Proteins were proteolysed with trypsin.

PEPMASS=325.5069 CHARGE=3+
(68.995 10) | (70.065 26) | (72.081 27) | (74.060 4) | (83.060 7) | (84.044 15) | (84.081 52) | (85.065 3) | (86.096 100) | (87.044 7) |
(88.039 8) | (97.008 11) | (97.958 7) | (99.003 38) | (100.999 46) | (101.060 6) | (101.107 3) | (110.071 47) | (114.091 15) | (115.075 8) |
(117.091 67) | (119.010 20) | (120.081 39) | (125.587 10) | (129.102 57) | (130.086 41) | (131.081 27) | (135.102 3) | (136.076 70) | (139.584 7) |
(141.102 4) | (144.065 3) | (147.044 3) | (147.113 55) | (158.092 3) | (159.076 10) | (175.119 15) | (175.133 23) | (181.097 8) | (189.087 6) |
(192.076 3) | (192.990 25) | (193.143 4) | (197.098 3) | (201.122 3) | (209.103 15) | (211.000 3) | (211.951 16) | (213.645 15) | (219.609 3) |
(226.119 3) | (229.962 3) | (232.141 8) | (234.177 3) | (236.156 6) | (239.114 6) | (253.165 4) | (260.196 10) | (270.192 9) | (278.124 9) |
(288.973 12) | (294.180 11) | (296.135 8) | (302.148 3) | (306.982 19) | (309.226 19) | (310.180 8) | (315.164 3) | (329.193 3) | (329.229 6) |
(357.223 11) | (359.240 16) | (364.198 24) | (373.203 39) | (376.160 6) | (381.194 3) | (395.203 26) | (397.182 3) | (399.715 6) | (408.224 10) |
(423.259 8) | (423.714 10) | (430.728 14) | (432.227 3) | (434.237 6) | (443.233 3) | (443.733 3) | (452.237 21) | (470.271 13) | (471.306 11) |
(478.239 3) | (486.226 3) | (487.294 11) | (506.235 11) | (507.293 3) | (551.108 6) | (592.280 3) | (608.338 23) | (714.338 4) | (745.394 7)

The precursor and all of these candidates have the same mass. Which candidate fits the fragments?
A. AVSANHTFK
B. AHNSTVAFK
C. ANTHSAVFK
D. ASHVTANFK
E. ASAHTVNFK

Best fit: E

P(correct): 99%
Peak identities: imm V (72.08), y1²⁺ (74.06), imm K-NH3 (84.08), imm K (101.11), imm H (110.07), imm F (120.08), y1-H2O (129.10), y1-NH3 (130.09), a2 (131.08), y1 (147.11), b2 (159.08), int SAH-H2O (278.12), y2 (294.18), int SAH (296.14), int TVN (315.16), y6-H2O²⁺ (364.20), y6²⁺ (373.20), int SAHT (397.18), y7-H2O²⁺ (399.72), y3 (408.22), y8-H2O²⁺ (443.23), y8-H2O²⁺ M+1 (443.73), y8²⁺ (452.24), y4 (507.29), y5 (608.34), y6 (745.39)